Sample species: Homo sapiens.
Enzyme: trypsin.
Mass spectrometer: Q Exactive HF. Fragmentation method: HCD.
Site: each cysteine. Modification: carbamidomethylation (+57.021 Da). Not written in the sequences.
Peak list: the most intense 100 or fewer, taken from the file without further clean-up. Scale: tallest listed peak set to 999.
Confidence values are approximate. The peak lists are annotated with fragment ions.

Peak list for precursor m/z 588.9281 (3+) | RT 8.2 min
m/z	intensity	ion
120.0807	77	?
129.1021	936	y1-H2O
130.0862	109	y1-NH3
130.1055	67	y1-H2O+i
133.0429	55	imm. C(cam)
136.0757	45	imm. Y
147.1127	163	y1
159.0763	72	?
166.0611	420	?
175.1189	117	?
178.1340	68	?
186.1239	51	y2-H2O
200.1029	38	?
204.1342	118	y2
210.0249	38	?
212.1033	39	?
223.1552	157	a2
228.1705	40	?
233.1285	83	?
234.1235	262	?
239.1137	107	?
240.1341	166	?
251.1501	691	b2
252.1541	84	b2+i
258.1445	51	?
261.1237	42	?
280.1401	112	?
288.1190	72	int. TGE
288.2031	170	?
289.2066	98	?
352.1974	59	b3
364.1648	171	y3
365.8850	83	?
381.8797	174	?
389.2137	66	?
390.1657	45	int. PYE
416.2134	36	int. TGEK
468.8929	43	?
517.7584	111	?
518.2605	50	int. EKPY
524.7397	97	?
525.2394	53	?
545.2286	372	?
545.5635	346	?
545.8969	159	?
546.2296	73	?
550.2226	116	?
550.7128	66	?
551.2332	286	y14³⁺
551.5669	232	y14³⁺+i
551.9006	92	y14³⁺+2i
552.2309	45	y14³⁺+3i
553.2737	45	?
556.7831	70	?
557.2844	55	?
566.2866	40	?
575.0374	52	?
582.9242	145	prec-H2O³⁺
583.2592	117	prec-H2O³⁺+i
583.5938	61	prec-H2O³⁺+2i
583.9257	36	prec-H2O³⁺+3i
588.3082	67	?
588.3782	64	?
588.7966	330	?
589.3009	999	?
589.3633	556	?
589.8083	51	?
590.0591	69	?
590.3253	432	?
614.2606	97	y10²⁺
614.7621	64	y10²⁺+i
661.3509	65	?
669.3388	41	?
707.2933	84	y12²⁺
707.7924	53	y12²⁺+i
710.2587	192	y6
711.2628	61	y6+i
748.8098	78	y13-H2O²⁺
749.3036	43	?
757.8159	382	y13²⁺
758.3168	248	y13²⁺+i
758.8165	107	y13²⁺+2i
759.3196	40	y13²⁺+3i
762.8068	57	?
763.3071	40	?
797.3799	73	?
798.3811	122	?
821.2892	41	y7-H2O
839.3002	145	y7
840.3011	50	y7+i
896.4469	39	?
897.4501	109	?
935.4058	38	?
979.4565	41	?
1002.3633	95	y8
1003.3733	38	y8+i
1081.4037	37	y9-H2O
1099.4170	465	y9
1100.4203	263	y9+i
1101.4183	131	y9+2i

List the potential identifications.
{"IHTGEKPYECGECGK": 0.99}